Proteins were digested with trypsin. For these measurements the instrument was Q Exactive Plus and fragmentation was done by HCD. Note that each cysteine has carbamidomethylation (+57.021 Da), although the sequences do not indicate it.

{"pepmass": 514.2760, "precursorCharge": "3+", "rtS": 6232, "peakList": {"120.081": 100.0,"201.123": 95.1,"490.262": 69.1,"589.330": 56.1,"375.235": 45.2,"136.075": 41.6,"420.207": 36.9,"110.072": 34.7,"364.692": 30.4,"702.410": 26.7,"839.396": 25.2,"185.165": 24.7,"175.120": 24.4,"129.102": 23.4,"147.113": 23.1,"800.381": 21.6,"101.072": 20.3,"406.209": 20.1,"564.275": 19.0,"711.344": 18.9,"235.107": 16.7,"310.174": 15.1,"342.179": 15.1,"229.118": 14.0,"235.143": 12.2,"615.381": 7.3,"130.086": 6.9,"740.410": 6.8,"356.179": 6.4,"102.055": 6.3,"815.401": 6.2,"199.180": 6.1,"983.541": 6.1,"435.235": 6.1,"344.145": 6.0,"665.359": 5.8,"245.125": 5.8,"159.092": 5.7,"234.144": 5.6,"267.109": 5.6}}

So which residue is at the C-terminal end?
R (arginine).

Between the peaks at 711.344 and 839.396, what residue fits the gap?
The difference is 128.052, which corresponds to glutamine (Q), residue mass 128.059.

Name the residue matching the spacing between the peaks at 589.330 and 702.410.
Gap: 113.080 | Match: leucine or isoleucine (L/I) | Residue mass: 113.084

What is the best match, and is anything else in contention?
{"PSLHEFQLVDLSR": "high"}

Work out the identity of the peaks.
101.072 -> immonium Q | 102.055 -> immonium E | 110.072 -> immonium H | 120.081 -> immonium F | 175.120 -> y1 | 201.123 -> internal-SL | 229.118 -> internal-DL | 245.125 -> y2-NH3 | 267.109 -> internal-HE | 356.179 -> b6^2 | 375.235 -> y3 | 420.207 -> b7^2 | 435.235 -> b4 | 490.262 -> y4 | 564.275 -> b5 | 589.330 -> y5 | 702.410 -> y6 | 711.344 -> b6 | 839.396 -> b7

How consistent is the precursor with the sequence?
Theoretical m/z 514.2755; mass error +1.1 ppm.